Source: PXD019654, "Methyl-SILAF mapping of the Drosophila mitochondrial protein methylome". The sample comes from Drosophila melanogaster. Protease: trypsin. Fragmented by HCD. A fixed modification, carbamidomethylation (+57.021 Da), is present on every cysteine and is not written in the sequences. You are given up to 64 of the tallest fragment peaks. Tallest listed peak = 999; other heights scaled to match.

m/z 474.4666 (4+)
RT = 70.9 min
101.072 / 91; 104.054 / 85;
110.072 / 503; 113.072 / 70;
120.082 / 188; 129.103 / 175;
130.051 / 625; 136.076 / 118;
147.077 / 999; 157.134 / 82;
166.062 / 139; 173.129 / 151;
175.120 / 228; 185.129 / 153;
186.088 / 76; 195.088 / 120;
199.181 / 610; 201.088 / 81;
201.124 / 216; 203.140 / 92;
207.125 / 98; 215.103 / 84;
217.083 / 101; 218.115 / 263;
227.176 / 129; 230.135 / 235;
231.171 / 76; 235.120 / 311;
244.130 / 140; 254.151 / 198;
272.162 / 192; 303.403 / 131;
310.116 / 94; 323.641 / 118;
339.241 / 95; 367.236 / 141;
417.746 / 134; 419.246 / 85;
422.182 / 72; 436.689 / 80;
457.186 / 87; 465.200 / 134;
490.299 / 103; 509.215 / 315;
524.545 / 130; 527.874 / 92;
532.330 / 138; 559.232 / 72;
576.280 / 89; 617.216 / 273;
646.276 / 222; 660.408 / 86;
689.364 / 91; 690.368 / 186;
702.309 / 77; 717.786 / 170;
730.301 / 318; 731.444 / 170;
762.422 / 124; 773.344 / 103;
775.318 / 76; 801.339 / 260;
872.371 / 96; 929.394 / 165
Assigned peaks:
immonium M	104.054
immonium H	110.072
y_1	175.120
a_2	199.181
b_2	227.176
y_5 2+	323.641
y_3	422.182
y_7 2+	436.689
y_8 2+	465.200
y_4	509.215
y_14 3+	524.545
y_10 2+	559.232
y_5	646.276
y_13 2+	717.786
y_6	775.318
y_7	872.371
y_8	929.394
Ranking:
1. LLPHGMEGMGPEHSSCR, 99%
Modifications: only the fixed ones; Elemental formula: C77H123N25O25S3; Calculated mass: 1893.8284 Da; Precursor mass error: +4.7 ppm; Backbone bonds with an ion: 11 of 16; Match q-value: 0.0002; Precursor neutral mass: 1893.837 Da; Specificity: one end was not made by the enzyme; Residues whose order the peaks leave open: G5-E7, G8-M9, S15-C16